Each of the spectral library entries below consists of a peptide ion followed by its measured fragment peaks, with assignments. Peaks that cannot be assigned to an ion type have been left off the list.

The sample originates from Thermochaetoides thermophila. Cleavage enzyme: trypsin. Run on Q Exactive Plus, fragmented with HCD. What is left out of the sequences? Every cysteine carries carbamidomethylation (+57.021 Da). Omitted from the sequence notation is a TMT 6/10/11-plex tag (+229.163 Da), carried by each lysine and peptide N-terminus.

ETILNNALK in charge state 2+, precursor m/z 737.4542
* mz 230.1694 abund 93 tag ion
* mz 359.2108 abund 43 b1
* mz 376.2742 abund 100 y1
* mz 460.2567 abund 27 b2
* mz 489.3604 abund 21 y2
* mz 573.3417 abund 35 b3
* mz 674.4404 abund 20 y4
* mz 686.4246 abund 31 b4
* mz 728.4463 abund 17 precursor-H2O++
* mz 728.9423 abund 65 precursor-NH3++
* mz 788.4848 abund 28 y5
* mz 800.4720 abund 23 b5
* mz 901.5642 abund 35 y6
* mz 914.5170 abund 23 b6
* mz 985.5479 abund 29 b7
* mz 1098.6403 abund 20 b8
* mz 1115.6948 abund 29 y8
Confidence: firm

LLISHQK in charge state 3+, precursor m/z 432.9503
* mz 110.0710 abund 96 Imm-H
* mz 197.1030 abund 6 int. SH-CO
* mz 225.0977 abund 9 int. SH
* mz 230.1696 abund 47 tag ion
* mz 266.1241 abund 3 int. HQ
* mz 315.2583 abund 8 a1
* mz 321.1993 abund 21 y3++
* mz 343.2532 abund 41 b1
* mz 364.7153 abund 6 y4++
* mz 376.2747 abund 68 y1
* mz 388.2538 abund 5 b5-H2O++
* mz 397.2588 abund 4 b5++
* mz 426.9463 abund 4 precursor-H2O+++
* mz 427.2757 abund 11 precursor-NH3+++
* mz 428.3423 abund 8 a2
* mz 456.3372 abund 87 b2
* mz 461.2886 abund 5 b6++
* mz 486.3243 abund 9 y2-H2O
* mz 487.3062 abund 33 y2-NH3
* mz 504.3333 abund 100 y2
* mz 541.4268 abund 8 a3
* mz 569.4211 abund 59 b3
* mz 628.4589 abund 8 a4
* mz 638.4431 abund 31 b4-H2O
* mz 641.3922 abund 13 y3
* mz 656.4534 abund 78 b4
* mz 710.4150 abund 4 y4-H2O
* mz 728.4241 abund 13 y4
* mz 765.5173 abund 4 a5
* mz 793.5123 abund 4 b5
Confidence: firm

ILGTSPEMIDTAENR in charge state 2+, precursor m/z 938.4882
* mz 175.1186 abund 19 y1
* mz 230.1695 abund 100 tag ion
* mz 272.1348 abund 11 y2-NH3
* mz 289.1609 abund 32 y2
* mz 315.2582 abund 36 a1
* mz 343.2530 abund 66 b1
* mz 456.3369 abund 40 b2
* mz 513.3583 abund 21 b3
* mz 590.2878 abund 89 y5
* mz 614.4056 abund 26 b4
* mz 701.4373 abund 37 b5
* mz 927.5349 abund 22 b7
* mz 929.4798 abund 24 precursor-H2O++
* mz 949.4368 abund 16 y8
* mz 1058.5728 abund 21 b8
* mz 1175.5322 abund 40 y10
* mz 1262.5630 abund 22 y11
* mz 1286.6832 abund 36 b10
* mz 1363.6132 abund 14 y12
* mz 1420.6313 abund 45 y13
* mz 1533.7180 abund 43 y14
Confidence: firm